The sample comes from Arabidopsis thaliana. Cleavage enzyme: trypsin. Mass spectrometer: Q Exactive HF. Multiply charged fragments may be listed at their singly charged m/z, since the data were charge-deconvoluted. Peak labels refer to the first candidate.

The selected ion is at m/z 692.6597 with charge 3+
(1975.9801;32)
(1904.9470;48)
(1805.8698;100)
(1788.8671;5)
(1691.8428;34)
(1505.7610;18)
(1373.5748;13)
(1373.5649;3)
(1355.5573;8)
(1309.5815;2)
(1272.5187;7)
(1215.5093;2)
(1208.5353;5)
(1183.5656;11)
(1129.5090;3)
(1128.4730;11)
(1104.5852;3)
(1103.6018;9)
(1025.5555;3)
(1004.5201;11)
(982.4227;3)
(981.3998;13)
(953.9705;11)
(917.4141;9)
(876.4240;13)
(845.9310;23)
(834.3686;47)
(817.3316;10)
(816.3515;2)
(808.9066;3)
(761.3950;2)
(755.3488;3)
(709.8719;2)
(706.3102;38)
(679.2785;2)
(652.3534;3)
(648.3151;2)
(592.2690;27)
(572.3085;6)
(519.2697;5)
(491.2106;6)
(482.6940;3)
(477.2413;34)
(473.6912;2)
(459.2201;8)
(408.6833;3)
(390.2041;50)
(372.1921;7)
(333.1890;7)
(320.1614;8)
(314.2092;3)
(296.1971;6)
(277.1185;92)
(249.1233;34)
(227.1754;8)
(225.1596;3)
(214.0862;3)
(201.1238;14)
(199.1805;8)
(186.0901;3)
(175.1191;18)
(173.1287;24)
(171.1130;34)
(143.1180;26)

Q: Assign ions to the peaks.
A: 173.1287: internal LS-CO, 175.1191: y1, 199.1805: internal IL-CO, 201.1238: internal LS, 227.1754: internal IL, 249.1233: a2, 277.1185: b2, 296.1971: internal ILS-H2O, 314.2092: internal ILS, 333.1890: y3, 372.1921: b3-H2O, 390.2041: b3, 408.6833: y8-H2O++, 477.2413: y5, 482.6940: y9-NH3++, 491.2106: y9++, 572.3085: b5-H2O, 592.2690: y6, 706.3102: y7, 816.3515: y8-H2O, 834.3686: y8, 981.3998: y9, 1128.4730: y10, 1208.5353: y12-CH4SO, 1215.5093: y11, 1272.5187: y12, 1309.5815: y13-CH4SO, 1355.5573: y13-H2O, 1373.5748: y13

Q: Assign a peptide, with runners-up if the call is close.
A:
1) FEILSLTGSFM[Oxidation]QNDSGGTR: 95%